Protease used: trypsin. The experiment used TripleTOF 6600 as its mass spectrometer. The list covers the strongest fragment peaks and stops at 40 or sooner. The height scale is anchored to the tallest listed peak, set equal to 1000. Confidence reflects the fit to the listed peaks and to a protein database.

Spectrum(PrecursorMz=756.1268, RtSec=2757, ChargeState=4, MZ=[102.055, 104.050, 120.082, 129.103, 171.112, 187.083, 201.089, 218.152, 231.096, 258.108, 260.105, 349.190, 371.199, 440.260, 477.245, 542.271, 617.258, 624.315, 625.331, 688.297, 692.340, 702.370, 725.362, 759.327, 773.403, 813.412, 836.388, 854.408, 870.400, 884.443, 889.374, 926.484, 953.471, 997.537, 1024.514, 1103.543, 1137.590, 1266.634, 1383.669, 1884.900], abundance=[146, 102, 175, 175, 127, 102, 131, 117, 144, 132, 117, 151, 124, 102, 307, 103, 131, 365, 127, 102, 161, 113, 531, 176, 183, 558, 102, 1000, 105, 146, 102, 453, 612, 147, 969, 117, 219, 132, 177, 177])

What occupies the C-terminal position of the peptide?
K (lysine).

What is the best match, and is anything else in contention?
IKEEQGQIAEAADLMQEIAVETFGAMAK
Confidence in the match: near certain, 99%
Other contenders: nothing close

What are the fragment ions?
102.06	imm E
104.05	imm M
120.08	imm F
129.10	y(1)-H2O
171.11	int(AV)
218.15	y(2)
231.10	int(ET)
258.11	int(EQ)
260.11	int(MQ)
349.19	y(3)
477.25	y(5)
624.32	y(6)
692.34	b(13)²⁺
725.36	y(7)
813.41	b(7)
836.39	y(8)-H2O
854.41	y(8)
926.48	b(8)
953.47	y(9)
997.54	b(9)
1024.51	y(10)
1137.59	y(11)
1266.63	y(12)
1383.67	b(13)
1884.90	b(17)

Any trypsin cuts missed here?
Cleavage did not occur after K2; the total is 1.

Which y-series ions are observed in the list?
y2, y3, y5, y6, y7, y8, y9, y10, y11 and y12.